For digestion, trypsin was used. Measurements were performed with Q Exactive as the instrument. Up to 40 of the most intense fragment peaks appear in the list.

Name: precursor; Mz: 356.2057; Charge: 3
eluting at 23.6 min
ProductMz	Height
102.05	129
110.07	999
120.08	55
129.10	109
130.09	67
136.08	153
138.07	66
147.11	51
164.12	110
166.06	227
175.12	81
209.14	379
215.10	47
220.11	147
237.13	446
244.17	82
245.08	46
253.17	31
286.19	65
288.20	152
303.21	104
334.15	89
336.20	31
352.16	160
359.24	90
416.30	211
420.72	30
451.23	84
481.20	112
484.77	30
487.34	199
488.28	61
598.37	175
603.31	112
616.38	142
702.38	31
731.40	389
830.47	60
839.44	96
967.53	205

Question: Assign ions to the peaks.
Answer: y1 +K 147.11 | y2 +R 303.21 | y3 +L 416.30 | y4 +A 487.34 | y4^2 244.17 | y5 +E 616.38 | y6 +D 731.40 | y7 +V 830.47 | y8 +H 967.53 | b2 +VH 237.13 | b3 +V 336.20 | b4 +D 451.23 | y1-18 129.10 | y1-17 130.09 | y2-17 286.19 | y5-18 598.37 | a2 209.14 | VD internal 215.10 | DE internal 245.08 | HVD internal 352.16 | HVDE internal 481.20 | E immonium 102.05 | H immonium 110.07

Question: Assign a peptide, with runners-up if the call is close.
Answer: VHVDEALRK
How sure: very strong
Could also be: -